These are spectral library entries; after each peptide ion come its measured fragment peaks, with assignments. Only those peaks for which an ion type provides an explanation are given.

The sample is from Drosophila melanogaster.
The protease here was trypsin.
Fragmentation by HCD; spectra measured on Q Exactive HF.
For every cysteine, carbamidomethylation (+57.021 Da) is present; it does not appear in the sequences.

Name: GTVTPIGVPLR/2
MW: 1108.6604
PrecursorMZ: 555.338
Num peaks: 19
86.10 52 immonium L/I
131.08 3 a2
173.13 11 TV-CO internal
175.12 16 y1
183.11 3 TV-H2O internal
183.15 26 PI-CO internal
201.12 23 TV internal
211.14 11 PI internal
240.13 28 b3-H2O
268.16 3 PIG internal
341.18 6 b4-H2O
359.19 11 b4
368.23 6 y3-NH3
376.24 24 y7++
385.26 18 y3
541.35 35 y5
654.43 5 y6
751.48 100 y7
852.53 13 y8
How sure: very strong, 99%

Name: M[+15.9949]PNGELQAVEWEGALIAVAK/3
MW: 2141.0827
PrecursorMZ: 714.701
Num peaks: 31
159.09 89 immonium W
200.10 9 QA internal
218.15 32 y2
240.10 7 EGA-H2O internal
242.15 9 LQ internal
258.11 18 EGA internal
298.12 17 EW-H2O internal
298.21 6 ALI internal
313.19 8 LQA internal
316.13 8 EW internal
317.22 17 y3
388.25 39 y4
398.17 8 PNGE internal
501.34 17 y5
511.25 6 PNGEL internal
545.20 18 b5
594.29 6 b6-CH4SO
614.42 18 y6
639.31 8 PNGELQ internal
658.28 27 b6
685.47 7 y7
742.48 100 y8
786.35 26 b7
840.36 6 b8-NH3
857.38 60 b8
871.53 49 y9
938.43 6 b9-H2O
956.45 25 b9
1057.60 37 y10
1085.49 25 b10
1186.64 27 y11
How sure: very strong, 99%

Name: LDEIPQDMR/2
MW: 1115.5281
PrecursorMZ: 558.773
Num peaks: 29
84.05 4 immonium E-H2O
86.10 61 immonium L/I
101.07 2 immonium Q
102.06 8 immonium E
104.05 1 immonium M
158.09 1 y1-NH3
175.12 8 y1
201.12 16 a2
215.14 6 EI-CO internal
226.12 4 PQ internal
229.12 54 b2
243.13 3 EI internal
244.09 2 QD internal
245.08 11 DE internal
306.16 39 y2
323.65 10 y5++
330.17 6 a3
340.15 4 b3-H2O
341.15 5 PQD internal
358.16 49 b3
421.19 3 y3
443.25 3 a4
471.25 1 b4
549.25 3 y4
629.27 5 y5-NH3
646.30 100 y5
759.39 9 y6
888.42 12 y7
1003.45 6 y8
How sure: very strong, 99%

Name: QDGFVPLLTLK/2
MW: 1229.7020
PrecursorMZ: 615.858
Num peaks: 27
86.10 86 immonium L/I
101.07 31 a1
120.08 97 immonium F
129.10 29 y1-H2O
130.09 9 y1-NH3
147.11 30 y1
183.15 8 PL-CO internal
211.14 19 PL internal
215.14 8 LT internal
226.08 7 b2-H2O
227.07 10 b2-NH3
244.09 20 b2
260.20 7 y2
301.11 6 b3
324.23 8 PLL internal
361.24 21 y3
425.28 8 PLLT internal
430.17 7 b4-H2O
431.15 20 b4-NH3
448.18 4 b4
474.33 7 y4
529.24 10 b5-H2O
538.36 5 PLLTL internal
606.85 6 prec-H2O++
684.46 100 y6
739.37 8 b7-H2O
783.53 18 y7
How sure: very strong, 99%

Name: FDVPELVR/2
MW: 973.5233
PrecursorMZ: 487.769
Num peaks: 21
70.07 32 immonium P
72.08 48 immonium V
84.05 2 immonium E-H2O
86.10 53 immonium L/I
120.08 42 immonium F
175.12 18 y1
199.11 8 PE-CO internal
213.16 2 LV internal
215.14 6 EL-CO internal
227.10 22 PE internal
235.11 23 a2
243.13 2 EL internal
263.10 52 b2
307.19 30 y5++
340.19 8 PEL internal
387.27 12 y3
516.31 10 y4
596.34 3 y5-NH3
613.37 100 y5
712.44 14 y6
827.47 8 y7
How sure: very strong, 98%